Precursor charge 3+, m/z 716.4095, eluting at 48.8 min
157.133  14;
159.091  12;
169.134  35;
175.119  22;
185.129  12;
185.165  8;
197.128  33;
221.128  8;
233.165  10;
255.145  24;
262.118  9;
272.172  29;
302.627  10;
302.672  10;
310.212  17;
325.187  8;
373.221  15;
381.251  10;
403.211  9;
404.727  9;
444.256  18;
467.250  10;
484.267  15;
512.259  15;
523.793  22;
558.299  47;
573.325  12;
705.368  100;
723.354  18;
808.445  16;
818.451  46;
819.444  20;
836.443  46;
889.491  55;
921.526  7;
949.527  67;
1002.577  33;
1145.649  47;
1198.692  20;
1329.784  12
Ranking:
1. IFNHPNILPVLAIFNATPR, 99%
Elemental formula: C102H159N27O24
Error: +0.7 ppm
Share of listed intensity explained: 89%
Cleavages seen: 14 of 18
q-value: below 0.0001
Measured neutral mass: 2146.207 Da
Order taken from the database: I1-H4, P5-N6
Fragment annotation:
175.119: y1
272.172: y2
373.221: y3
444.256: y4
558.299: y5
705.368: y6
818.451: y7
889.491: y8
1002.577: y9
1198.692: y11
512.259: b4
723.354: b6
836.443: b7
949.527: b8
523.793: b9²⁺
1145.649: b10
573.325: b10²⁺
255.145: y2-NH3
233.165: a2
484.267: a4
808.445: a7
921.526: a8
157.133: internal LA-CO
169.134: internal PV-CO
185.129: internal LA
197.128: internal PV
262.118: internal FN
310.212: internal LPV
325.187: internal PNI
381.251: internal PVLA

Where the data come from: In terms of species, the sample is from Echinococcus multilocularis. Protein digestion was performed with trypsin. Ions fragmented via HCD.